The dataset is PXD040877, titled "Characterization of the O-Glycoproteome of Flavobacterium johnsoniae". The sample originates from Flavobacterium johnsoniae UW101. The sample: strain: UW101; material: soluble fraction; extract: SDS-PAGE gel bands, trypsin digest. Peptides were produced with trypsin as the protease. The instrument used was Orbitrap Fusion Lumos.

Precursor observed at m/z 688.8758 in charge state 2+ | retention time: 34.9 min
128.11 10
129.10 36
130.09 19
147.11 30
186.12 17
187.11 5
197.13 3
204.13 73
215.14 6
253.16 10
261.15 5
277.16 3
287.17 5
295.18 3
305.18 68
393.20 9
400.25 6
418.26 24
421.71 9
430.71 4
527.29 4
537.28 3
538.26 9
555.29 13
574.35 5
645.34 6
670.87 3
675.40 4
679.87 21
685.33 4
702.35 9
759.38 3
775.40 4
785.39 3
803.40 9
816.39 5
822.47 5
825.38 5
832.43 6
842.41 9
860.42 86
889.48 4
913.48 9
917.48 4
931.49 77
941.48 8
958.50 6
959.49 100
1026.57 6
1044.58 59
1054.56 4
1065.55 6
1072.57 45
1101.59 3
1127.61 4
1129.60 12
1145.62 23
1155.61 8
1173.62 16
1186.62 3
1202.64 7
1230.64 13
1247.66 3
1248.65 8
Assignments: y_1 (147.11) | y_2 (204.13) | y_3 (305.18) | y_4 (418.26) | y_6 (574.35) | y_7 (675.40) | y_8 (822.47) | y_10 (1065.55) | b_4 (555.29) | b_5 (702.35) | b_6 (803.40) | b_7 (860.42) | b_7 2+ (430.71) | b_8 (959.49) | b_9 (1072.57) | b_10 (1173.62) | b_11 (1230.64) | y_1-H2O (129.10) | y_1-NH3 (130.09) | y_2-H2O (186.12) | y_2-NH3 (187.11) | y_3-H2O (287.17) | y_4-H2O (400.25) | b_2-NH3 (295.18) | b_4-H2O (537.28) | b_4-NH3 (538.26) | b_5-NH3 (685.33) | b_6-H2O (785.39) | b_6-H2O 2+ (393.20) | b_7-H2O (842.41) | b_7-H2O 2+ (421.71) | b_8-H2O (941.48) | b_9-H2O (1054.56) | b_10-H2O (1155.61) | a_1 (128.11) | a_4 (527.29) | a_6 (775.40) | a_7 (832.43) | a_8 (931.49) | a_9 (1044.58) | a_10 (1145.62) | a_11 (1202.64) | precursor-H2O 2+ (679.87) | internal LT-H2O (197.13) | internal LT (215.14)
Sequences that fit:
  [+42.0106]-IRNEFTGVLTGK, fairly high, 85%
  anything else, very low, 15%
Calculated mass: 1375.7460 Da | Error: -6.5 ppm | Intensity explained: 90% | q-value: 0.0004 | Protein: Glutamate dehydrogenase (Fjoh_0708, A5FM33) | Protein positions: 184-195 | Measured neutral mass: 1375.737 Da